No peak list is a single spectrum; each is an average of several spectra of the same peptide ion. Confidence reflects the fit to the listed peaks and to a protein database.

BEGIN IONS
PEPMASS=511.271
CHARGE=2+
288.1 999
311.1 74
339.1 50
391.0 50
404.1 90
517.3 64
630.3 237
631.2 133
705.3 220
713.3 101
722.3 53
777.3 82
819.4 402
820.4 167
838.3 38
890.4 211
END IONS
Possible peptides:
#1 MANGISVTTK	90%
Elemental formula: C42H76N12O15S
Calculated mass: 1020.5274 Da
Peak annotations: y8 (819.4); y6-H2O (630.3); y7 (705.3); y9 (890.4); y8 isotope (820.4); y5-H2O (517.3)

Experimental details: Sample source (organism): Zea mays. Acquired with HCD fragmentation. Low-resolution MS/MS; allow 0.5 m/z on fragment masses.